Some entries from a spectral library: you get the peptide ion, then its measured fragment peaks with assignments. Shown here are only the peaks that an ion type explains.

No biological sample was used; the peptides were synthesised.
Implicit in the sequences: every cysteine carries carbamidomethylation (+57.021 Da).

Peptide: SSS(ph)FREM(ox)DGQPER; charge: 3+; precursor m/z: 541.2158
mz=147.077 rel=298 ion=a2
mz=157.061 rel=46 ion=b2-H2O
mz=175.072 rel=238 ion=b2
mz=175.119 rel=173 ion=y1
mz=201.111 rel=219 ion=y3++
mz=384.188 rel=53 ion=y3-NH3
mz=401.215 rel=999 ion=y3
mz=529.274 rel=91 ion=y4
mz=535.212 rel=36 ion=precursor-H2O+++
mz=567.255 rel=113 ion=y9++
mz=569.269 rel=36 ion=y5-NH3
mz=586.295 rel=225 ion=y5
mz=608.790 rel=97 ion=y10-CH4SO++
mz=632.280 rel=35 ion=y10-NH3++
mz=640.789 rel=241 ion=y10++
mz=701.321 rel=103 ion=y6
mz=718.816 rel=224 ion=y12-H3PO4++
How sure: 99%